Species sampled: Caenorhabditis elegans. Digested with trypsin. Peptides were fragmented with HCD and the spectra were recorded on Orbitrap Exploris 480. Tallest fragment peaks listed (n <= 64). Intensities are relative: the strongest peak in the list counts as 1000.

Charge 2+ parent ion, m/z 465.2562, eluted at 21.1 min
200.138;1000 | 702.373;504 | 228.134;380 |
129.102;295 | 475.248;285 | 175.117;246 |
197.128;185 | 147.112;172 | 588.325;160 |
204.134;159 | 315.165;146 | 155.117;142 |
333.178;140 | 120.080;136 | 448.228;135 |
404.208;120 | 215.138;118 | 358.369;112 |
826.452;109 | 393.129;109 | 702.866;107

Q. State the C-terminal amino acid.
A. K, lysine.

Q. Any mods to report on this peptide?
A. Nope.

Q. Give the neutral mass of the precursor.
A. Using (m/z − 1.00728) × 2, the mass is 928.498 Da.

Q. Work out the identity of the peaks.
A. a2+ (200.138), y7+ (702.373), b2+ (228.134), y1-H2O+ (129.102), y5+ (475.248), y1+ (147.112), y6+ (588.325), y2+ (204.134), y3-H2O+ (315.165), y3+ (333.178), y4+ (404.208)

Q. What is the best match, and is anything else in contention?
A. NINLAAEGK
Confidence: 0.99

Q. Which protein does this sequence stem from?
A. Ground-like domain-containing protein (grl-10, Q18230), residues 228 to 236.

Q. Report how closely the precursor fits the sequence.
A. Theoretical m/z 465.2562; mass error +0.1 ppm.

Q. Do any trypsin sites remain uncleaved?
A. No, none.

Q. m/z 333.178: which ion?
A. m/z 333.178 is due to y3+, that is, the last 3 residues (EGK), charge 1+.